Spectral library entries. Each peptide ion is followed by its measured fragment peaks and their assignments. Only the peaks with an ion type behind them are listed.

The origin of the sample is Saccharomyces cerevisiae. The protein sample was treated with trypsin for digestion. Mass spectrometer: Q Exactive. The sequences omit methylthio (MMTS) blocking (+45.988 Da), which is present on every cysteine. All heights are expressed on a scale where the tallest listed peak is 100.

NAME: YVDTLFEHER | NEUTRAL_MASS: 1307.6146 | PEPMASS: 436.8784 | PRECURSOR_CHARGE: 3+
m/z & intensità & assegnazione \\
102.0551 & 10 & imm. E \\
110.0715 & 20 & imm. H \\
120.0808 & 75 & imm. F \\
136.0755 & 100 & imm. Y \\
175.1189 & 23 & y1 \\
187.1436 & 13 & int(TL-CO) \\
189.0866 & 8 & int(DT-CO) \\
197.1282 & 5 & int(TL-H2O) \\
199.0713 & 3 & int(DT-H2O) \\
215.1378 & 10 & int(TL) \\
217.0810 & 5 & int(DT) \\
235.1434 & 21 & a2 \\
304.1613 & 3 & y2 \\
316.1512 & 2 & int(VDT) \\
359.1671 & 8 & y5 2+ \\
441.2169 & 9 & y3 \\
570.2607 & 10 & y4 \\
717.3295 & 28 & y5 \\
830.4100 & 7 & y6 \\
Certainty: 99%

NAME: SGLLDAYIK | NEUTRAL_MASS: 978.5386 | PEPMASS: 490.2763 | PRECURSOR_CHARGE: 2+
m/z & intensità & assegnazione \\
84.0811 & 14 & imm. K-NH3 \\
86.0968 & 100 & imm. L/I \\
117.0662 & 3 & a2 \\
129.1020 & 15 & y1-H2O \\
130.0860 & 6 & y1-NH3 \\
136.0755 & 7 & imm. Y \\
143.1176 & 11 & int(GL-CO) \\
145.0603 & 5 & b2 \\
147.1124 & 12 & y1 \\
171.1125 & 4 & int(GL) \\
199.1800 & 10 & int(LL-CO) \\
227.1754 & 3 & int(LL) \\
235.1078 & 3 & int(AY) \\
240.1343 & 1 & b3-H2O \\
258.1447 & 10 & b3 \\
260.1961 & 5 & y2 \\
300.1553 & 3 & int(LDA) \\
350.1330 & 5 & int(DAY) \\
423.2598 & 1 & y3 \\
463.2195 & 4 & int(LDAY) \\
494.2968 & 5 & y4 \\
609.3214 & 12 & y5 \\
722.4080 & 14 & y6 \\
Certainty: 99%

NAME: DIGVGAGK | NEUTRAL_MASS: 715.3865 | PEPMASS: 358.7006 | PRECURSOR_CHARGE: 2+
m/z & intensità & assegnazione \\
72.0812 & 18 & imm. V \\
84.0812 & 30 & imm. K-NH3 \\
86.0968 & 63 & imm. L/I \\
88.0395 & 7 & a1 \\
129.1021 & 38 & y1-H2O \\
130.0861 & 12 & y1-NH3 \\
147.1125 & 24 & y1 \\
157.0961 & 3 & int(GV) \\
186.1233 & 5 & y2-H2O \\
201.1228 & 100 & a2 \\
204.1338 & 17 & y2 \\
214.1165 & 5 & int(GVG) \\
229.1153 & 7 & b2 \\
257.1588 & 3 & y3-H2O \\
275.1696 & 4 & y3 \\
285.1547 & 3 & int(GVGA) \\
286.1402 & 4 & b3 \\
314.1786 & 3 & y4-H2O \\
332.1916 & 16 & y4 \\
431.2566 & 4 & y5 \\
488.2814 & 41 & y6 \\
Certainty: 99%

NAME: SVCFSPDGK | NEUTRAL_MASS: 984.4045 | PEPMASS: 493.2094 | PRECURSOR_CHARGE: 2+
m/z & intensità & assegnazione \\
70.0657 & 7 & imm. P \\
72.0813 & 33 & imm. V \\
84.0812 & 10 & imm. K-NH3 \\
120.0806 & 49 & imm. F \\
129.1019 & 30 & y1-H2O \\
130.0858 & 7 & y1-NH3 \\
147.1126 & 12 & y1 \\
159.1124 & 100 & a2 \\
187.1072 & 29 & b2 \\
204.1333 & 14 & y2 \\
416.2109 & 28 & y4 \\
503.2414 & 12 & y5 \\
799.3037 & 25 & y7 \\
Certainty: 99%